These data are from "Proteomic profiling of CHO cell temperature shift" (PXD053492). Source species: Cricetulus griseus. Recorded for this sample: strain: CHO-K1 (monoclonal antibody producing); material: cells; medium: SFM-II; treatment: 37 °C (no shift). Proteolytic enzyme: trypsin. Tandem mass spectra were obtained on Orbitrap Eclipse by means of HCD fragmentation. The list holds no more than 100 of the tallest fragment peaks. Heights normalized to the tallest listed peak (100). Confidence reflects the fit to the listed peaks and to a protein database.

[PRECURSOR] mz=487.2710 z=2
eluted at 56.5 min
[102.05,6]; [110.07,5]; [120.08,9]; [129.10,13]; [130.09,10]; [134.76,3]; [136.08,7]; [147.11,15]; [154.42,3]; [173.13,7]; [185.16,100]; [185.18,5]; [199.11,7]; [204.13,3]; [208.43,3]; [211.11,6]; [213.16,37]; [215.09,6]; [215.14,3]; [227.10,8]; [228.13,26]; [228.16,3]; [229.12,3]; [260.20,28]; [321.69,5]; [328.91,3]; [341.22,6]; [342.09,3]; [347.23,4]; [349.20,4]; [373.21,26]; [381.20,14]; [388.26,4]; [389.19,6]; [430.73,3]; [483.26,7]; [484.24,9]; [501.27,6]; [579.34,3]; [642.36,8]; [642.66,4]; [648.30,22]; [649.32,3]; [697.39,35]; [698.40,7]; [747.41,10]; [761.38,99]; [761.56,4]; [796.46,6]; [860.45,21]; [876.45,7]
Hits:
1. LVLM[+15.9949]QPEK: 99%
Modified residues: oxidation on M4
Molecular formula: C43H76N10O13S
Matched intensity: 68%
Bond coverage: 6 of 7
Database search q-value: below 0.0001
Residues whose order the peaks leave open: P6-E7
Fragment assignments:
102.05  E immonium
129.10  y(1)-H2O
130.09  y(1)-NH3
147.11  y(1)
185.16  a(2)
199.11  int(PE-CO)
213.16  b(2)
227.10  int(PE)
349.20  y(6)-CH4SO²⁺
373.21  y(3)
381.20  y(6)²⁺
430.73  y(7)²⁺
484.24  y(4)-NH3
501.27  y(4)
648.30  y(5)
697.39  y(6)-CH4SO
761.38  y(6)
796.46  y(7)-CH4SO
860.45  y(7)